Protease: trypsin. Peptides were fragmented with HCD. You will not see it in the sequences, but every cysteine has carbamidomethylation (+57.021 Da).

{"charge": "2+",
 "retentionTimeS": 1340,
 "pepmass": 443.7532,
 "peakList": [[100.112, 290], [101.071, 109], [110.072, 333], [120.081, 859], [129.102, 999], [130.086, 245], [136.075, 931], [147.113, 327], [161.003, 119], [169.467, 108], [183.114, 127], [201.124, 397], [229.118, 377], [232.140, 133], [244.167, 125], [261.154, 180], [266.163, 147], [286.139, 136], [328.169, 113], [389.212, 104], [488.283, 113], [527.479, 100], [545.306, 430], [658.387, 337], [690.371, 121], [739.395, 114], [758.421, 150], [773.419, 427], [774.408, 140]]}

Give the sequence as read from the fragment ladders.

The precursor ion (m/z 443.7532, charge 2+) has a neutral mass of 885.492 Da.

y series read C-terminus first; origin at water plus a proton (19.018):
y1 147.113: +128.095 = K
y2 261.154: +114.041 = N
y3 389.212: +128.058 = Q
y4 488.283: +99.071 = V
y5 545.306: +57.023 = G
y6 658.387: +113.081 = L/I
y7 773.419: +115.032 = D
Remaining mass between the last y ion and MH+: 113.08 = L/I

matched_peptide = IDLGVQNK; calculated_mass = 885.492 Da. The masses do not tell L from I, so that choice is not read from the ladders.

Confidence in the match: 0.99
Ions assigned:
Q immonium	101.07
y1-H2O	129.10
y1-NH3	130.09
y1	147.11
a2	201.12
b2	229.12
y2	261.15
internal-DLG	286.14
y3	389.21
y4	488.28
y5	545.31
y6	658.39
y7	773.42